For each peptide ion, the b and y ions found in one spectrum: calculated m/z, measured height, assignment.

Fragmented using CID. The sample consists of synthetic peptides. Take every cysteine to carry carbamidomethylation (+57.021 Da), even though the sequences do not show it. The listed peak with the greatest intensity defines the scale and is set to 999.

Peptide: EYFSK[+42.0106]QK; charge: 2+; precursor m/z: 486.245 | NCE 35
    147.113 | 110 = y1
    266.658 | 10 = y4++
    275.171 | 350 = y2
    293.113 | 160 = b2
    340.192 | 949 = y5++
    413.193 | 40 = b6++
    421.724 | 559 = y6++
    440.182 | 70 = b3
    445.277 | 360 = y3
    527.214 | 40 = b4
    532.309 | 999 = y4
    679.377 | 619 = y5
    697.319 | 50 = b5
    825.378 | 150 = b6
    842.441 | 90 = y6

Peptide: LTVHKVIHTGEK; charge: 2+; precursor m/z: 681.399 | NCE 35
    276.155 | 34 = y2
    333.177 | 138 = y3
    434.225 | 413 = y4
    451.266 | 362 = b4
    456.269 | 34 = y8++
    464.790 | 52 = b8++
    515.314 | 34 = b9++
    524.799 | 964 = y9++
    543.825 | 86 = b10++
    571.283 | 534 = y5
    574.333 | 568 = y10++
    579.361 | 586 = b5
    608.346 | 861 = b11++
    624.857 | 224 = y11++
    684.367 | 34 = y6
    783.436 | 999 = y7
    791.514 | 362 = b7
    911.531 | 792 = y8
    928.573 | 310 = b8
    1029.620 | 190 = b9
    1048.590 | 431 = y9
    1086.642 | 52 = b10
    1147.658 | 52 = y10
    1215.684 | 69 = b11

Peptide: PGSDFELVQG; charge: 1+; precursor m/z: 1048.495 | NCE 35
    357.140 | 130 = b4
    504.209 | 70 = b5
    633.251 | 230 = b6
    692.361 | 30 = y6
    746.336 | 509 = b7
    845.404 | 999 = b8
    973.463 | 649 = b9

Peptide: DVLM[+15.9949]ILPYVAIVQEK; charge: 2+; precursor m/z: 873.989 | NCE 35
    328.187 | 20 = b3
    404.214 | 20 = y3
    475.222 | 110 = b4
    503.282 | 50 = y4
    588.306 | 230 = b5
    616.366 | 40 = y5
    687.404 | 70 = y6
    701.390 | 380 = b6
    710.399 | 70 = y12++
    766.941 | 140 = y13++
    786.472 | 20 = y7
    949.535 | 10 = y8
    961.506 | 10 = b8
    1046.588 | 999 = y9
    1060.575 | 50 = b9
    1131.612 | 30 = b10
    1159.672 | 370 = y10
    1244.696 | 40 = b11
    1272.756 | 110 = y11
    1343.764 | 40 = b12
    1419.792 | 20 = y12